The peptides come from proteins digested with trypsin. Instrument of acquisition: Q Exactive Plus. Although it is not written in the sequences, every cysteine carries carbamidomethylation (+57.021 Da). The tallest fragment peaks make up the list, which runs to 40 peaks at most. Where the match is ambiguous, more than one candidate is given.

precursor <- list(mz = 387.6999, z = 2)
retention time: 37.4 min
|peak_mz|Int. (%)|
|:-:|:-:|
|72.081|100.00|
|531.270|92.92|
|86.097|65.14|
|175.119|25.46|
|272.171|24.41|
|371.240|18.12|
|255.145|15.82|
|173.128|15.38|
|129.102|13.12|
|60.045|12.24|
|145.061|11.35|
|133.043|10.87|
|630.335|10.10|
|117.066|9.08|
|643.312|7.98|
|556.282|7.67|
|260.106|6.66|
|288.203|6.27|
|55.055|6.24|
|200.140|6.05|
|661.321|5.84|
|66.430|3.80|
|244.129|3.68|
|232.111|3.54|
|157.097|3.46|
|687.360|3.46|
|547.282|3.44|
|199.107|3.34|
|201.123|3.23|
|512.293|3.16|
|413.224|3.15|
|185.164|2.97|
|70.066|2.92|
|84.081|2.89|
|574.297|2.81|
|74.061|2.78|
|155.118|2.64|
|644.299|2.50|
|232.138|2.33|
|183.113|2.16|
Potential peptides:
1. SGVCVPR	99%
PTMs: only the fixed ones; Formula: C31H55N11O10S; Calculated monoisotopic mass: 773.3854 Da; Mass error: -0.2 ppm; Share of listed intensity explained: 69%; Residues the ladder does not order: none
Fragment assignments: [(72.081, "immonium V"), (531.270, "y4"), (175.119, "y1"), (272.171, "y2"), (371.240, "y3"), (255.145, "y2-NH3"), (129.102, "int(GV-CO)"), (60.045, "a1"), (145.061, "b2"), (133.043, "immonium C(cam)"), (630.335, "y5"), (117.066, "a2"), (260.106, "int(VC)"), (244.129, "b3"), (232.111, "int(VC-CO)"), (157.097, "int(GV)"), (687.360, "y6"), (70.066, "immonium P")]